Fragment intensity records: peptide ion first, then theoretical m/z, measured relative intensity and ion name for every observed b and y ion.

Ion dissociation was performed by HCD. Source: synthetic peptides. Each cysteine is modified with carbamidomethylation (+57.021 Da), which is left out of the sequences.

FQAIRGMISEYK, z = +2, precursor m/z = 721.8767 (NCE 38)
• (147.113,94) = y_1
• (276.134,45) = b_2
• (310.176,80) = y_2
• (347.171,27) = b_3
• (460.255,3) = b_4
• (492.253,2) = y_8++
• (526.251,14) = y_4
• (584.313,2) = y_10++
• (616.357,16) = b_5
• (639.335,6) = y_5
• (648.342,2) = y_11++
• (673.378,3) = b_6
• (770.375,3) = y_6
• (804.419,31) = b_7
• (827.397,6) = y_7
• (917.503,20) = b_8
• (983.498,3) = y_8
• (1004.535,27) = b_9
• (1096.582,4) = y_9
• (1133.577,100) = b_10
• (1167.619,20) = y_10
• (1295.678,2) = y_11
• (1296.641,12) = b_11

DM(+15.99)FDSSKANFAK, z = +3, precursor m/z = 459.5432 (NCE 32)
• (147.113,60) = y_1
• (218.150,30) = y_2
• (263.070,39) = b_2
• (339.700,10) = y_6++
• (365.218,24) = y_3
• (383.216,16) = y_7++
• (410.138,3) = b_3
• (426.732,54) = y_8++
• (479.261,36) = y_4
• (484.246,58) = y_9++
• (550.298,100) = y_5
• (557.780,53) = y_10++
• (678.393,22) = y_6
• (765.425,18) = y_7
• (852.457,29) = y_8
• (967.484,17) = y_9

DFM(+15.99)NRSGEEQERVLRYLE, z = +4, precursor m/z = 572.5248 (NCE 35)
• (148.060,100) = y_1
• (261.145,16) = y_2
• (263.103,7) = b_2
• (410.138,2) = b_3
• (424.208,2) = y_3
• (474.785,4) = y_7++
• (580.309,4) = y_4
• (588.639,6) = y_14+++
• (603.336,12) = y_9++
• (626.654,57) = y_15+++
• (667.857,16) = y_10++
• (675.665,92) = y_16+++
• (724.688,4) = y_17+++
• (732.378,6) = y_11++
• (760.889,9) = y_12++
• (804.405,11) = y_13++

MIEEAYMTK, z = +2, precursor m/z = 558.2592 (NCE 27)
• (147.113,3) = y_1
• (245.132,27) = b_2
• (248.160,6) = y_2
• (374.174,4) = b_3
• (379.201,8) = y_3
• (492.739,4) = y_8++
• (503.217,1) = b_4
• (542.264,7) = y_4
• (574.254,1) = b_5
• (613.301,11) = y_5
• (737.317,1) = b_6
• (742.344,19) = y_6
• (871.387,100) = y_7
• (984.471,19) = y_8

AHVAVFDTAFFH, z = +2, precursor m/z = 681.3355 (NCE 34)
• (156.077,42) = y_1
• (209.103,100) = b_2
• (303.145,23) = y_2
• (308.172,41) = b_3
• (379.209,17) = b_4
• (421.214,1) = b_8++
• (450.214,10) = y_3
• (478.277,7) = b_5
• (521.251,4) = y_4
• (577.287,1) = y_10++
• (622.298,5) = y_5
• (625.346,2) = b_6
• (645.817,1) = y_11++
• (737.325,2) = y_6
• (740.373,1) = b_7
• (841.420,2) = b_8
• (884.394,4) = y_7
• (912.457,2) = b_9
• (983.462,3) = y_8
• (1054.499,7) = y_9
• (1059.526,1) = b_10
• (1153.568,5) = y_10
• (1206.594,1) = b_11

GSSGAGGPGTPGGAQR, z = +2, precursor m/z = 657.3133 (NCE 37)
• (145.061,10) = b_2
• (175.119,13) = y_1
• (585.310,100) = y_6
• (686.358,11) = y_7
• (743.379,12) = y_8
• (840.432,58) = y_9
• (897.454,29) = y_10
• (954.475,54) = y_11
• (1025.512,11) = y_12

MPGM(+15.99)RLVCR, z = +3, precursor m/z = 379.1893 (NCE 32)
• (175.119,100) = y_1
• (229.101,5) = b_2
• (335.150,24) = y_2
• (352.205,26) = y_5++
• (434.218,26) = y_3
• (454.234,82) = y_7++
• (502.760,98) = y_8++
• (547.302,39) = y_4